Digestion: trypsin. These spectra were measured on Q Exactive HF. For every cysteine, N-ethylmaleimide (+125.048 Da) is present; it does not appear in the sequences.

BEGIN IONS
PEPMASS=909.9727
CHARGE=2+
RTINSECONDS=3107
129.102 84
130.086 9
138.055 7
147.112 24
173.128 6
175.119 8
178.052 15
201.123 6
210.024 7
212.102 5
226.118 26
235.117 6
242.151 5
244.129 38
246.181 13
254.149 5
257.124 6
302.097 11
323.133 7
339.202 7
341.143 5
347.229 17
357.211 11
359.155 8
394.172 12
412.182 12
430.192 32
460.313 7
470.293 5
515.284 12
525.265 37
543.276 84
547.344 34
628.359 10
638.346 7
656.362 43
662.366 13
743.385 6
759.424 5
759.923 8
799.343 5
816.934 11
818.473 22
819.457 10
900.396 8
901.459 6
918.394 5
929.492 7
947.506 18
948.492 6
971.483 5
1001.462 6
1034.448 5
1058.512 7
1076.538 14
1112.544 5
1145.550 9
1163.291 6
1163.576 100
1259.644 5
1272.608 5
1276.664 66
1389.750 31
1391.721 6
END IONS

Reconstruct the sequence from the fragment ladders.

Precursor m/z = 909.9727, charge = 2+, neutral mass = 1817.931 Da.

y-ion ladder, read starting at the C-terminus, from H2O plus a proton (19.018):
y1 147.112: +128.094 = K
y2 246.181: +99.069 = V
y3 347.229: +101.048 = T
y4 460.313: +113.084 = L/I
y5 547.344: +87.031 = S
y6 662.366: +115.022 = D
y? 818.473: +156.107 = possibly R, or G + V (order not shown)
y? 947.506: +129.033 = E
y? 1076.538: +129.032 = E
y? 1163.576: +87.038 = S
y? 1276.664: +113.088 = L/I
y? 1389.750: +113.086 = L/I
The gap from the last y ion to the whole peptide (MH+) is 429.19, which corresponds to an unread stretch

b ions in order from the N-terminus, measured from a proton (1.007):
b? 302.097: +301.090 = possibly D + W (order not shown)
b? 430.192: +128.095 = K
b? 543.276: +113.084 = L/I
b? 656.362: +113.086 = L/I
b? 743.385: +87.023 = S
b? 1001.462: +258.077 = tentatively E + E

Partial sequence: [301.090]KLLSEE[156.107]DSLTVK. Mass does not tell L from I, so L stands for either.

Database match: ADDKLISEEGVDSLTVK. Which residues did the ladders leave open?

- ADD: calculated 301.091, observed 301.090
- GV: calculated 156.090, observed 156.107
Its calculated mass is 1817.926 Da, and the precursor gives 1817.931.

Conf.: 99%
What each peak is: 147.112 y1, 246.181 y2, 347.229 y3, 460.313 y4, 547.344 y5, 662.366 y6, 818.473 y8, 947.506 y9, 1076.538 y10, 1163.576 y11, 1276.664 y12, 1389.750 y13, 759.424 y14(2+), 816.934 y15(2+), 302.097 b3, 430.192 b4, 543.276 b5, 656.362 b6, 743.385 b7, 1001.462 b9, 1058.512 b10, 1272.608 b12, 129.102 y1-H2O, 130.086 y1-NH3, 929.492 y9-H2O, 1145.550 y11-H2O, 1259.644 y12-NH3, 412.182 b4-H2O, 525.265 b5-H2O, 638.346 b6-H2O, 515.284 a5, 901.459 prec-NH3(2+), 173.128 IS-CO internal, 201.123 IS internal, 244.129 DK internal, 357.211 DKL internal, 359.155 DDK internal, 470.293 DKLI internal, 759.923 y14(2+) M+1